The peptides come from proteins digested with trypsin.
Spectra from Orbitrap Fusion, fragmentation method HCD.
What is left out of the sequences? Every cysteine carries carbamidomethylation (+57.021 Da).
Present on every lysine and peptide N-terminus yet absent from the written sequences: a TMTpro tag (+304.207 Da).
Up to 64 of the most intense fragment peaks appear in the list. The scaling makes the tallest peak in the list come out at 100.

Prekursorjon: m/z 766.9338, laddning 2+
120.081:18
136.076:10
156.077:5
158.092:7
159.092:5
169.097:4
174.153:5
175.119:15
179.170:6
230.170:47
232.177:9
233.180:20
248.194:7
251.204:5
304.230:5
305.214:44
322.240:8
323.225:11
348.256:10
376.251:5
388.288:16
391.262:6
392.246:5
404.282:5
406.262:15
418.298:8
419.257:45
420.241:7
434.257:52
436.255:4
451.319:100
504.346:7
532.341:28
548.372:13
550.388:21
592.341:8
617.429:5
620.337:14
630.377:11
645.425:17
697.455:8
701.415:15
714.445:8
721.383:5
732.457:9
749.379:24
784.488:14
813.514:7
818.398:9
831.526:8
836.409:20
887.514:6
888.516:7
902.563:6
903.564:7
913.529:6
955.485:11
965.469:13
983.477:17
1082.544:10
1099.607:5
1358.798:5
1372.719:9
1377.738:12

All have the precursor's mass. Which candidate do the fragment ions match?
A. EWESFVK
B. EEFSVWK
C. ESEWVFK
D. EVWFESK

A = EWESFVK. Number of matched b and y ions: 12 for A, 4 for B, 6 for C and 4 for D.

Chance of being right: 99%
Interpreted peaks: 120.081 is Imm-F, 159.092 is Imm-W, 305.214 is intact tag, 406.262 is a1, 434.257 is b1, 451.319 is y1, 550.388 is y2, 592.341 is a2, 620.337 is b2, 697.455 is y3, 721.383 is a3, 749.379 is b3, 784.488 is y4, 818.398 is b4-H2O, 836.409 is b4, 913.529 is y5, 955.485 is a5, 965.469 is b5-H2O, 983.477 is b5, 1082.544 is b6, 1099.607 is y6